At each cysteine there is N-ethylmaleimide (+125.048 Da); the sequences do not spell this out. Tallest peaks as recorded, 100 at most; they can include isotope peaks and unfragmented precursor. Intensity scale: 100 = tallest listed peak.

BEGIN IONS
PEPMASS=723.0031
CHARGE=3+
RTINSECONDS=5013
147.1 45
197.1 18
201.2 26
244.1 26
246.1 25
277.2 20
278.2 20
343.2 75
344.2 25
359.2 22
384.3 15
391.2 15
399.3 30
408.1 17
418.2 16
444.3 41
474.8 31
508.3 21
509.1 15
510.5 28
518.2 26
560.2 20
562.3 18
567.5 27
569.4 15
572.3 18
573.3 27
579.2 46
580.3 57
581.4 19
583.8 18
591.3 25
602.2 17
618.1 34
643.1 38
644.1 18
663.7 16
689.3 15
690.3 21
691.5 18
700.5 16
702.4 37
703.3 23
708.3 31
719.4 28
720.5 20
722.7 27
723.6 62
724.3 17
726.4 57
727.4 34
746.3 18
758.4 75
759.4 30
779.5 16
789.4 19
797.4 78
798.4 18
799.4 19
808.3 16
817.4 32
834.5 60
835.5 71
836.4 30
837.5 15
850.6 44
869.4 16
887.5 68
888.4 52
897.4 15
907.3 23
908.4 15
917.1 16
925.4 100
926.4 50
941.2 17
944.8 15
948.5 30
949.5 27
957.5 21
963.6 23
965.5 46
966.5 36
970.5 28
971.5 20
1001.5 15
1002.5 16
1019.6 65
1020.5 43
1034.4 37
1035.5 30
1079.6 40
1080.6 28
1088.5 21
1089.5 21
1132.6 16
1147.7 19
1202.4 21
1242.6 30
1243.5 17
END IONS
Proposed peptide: unassigned

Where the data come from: Species listed for the study: Homo sapiens and Mus musculus. Experimental condition: extract: in-gel tryptic digest. Protease used: trypsin. For these measurements the instrument was Orbitrap Fusion Lumos and fragmentation was done by HCD. Fragment m/z values are accurate only to about 0.5.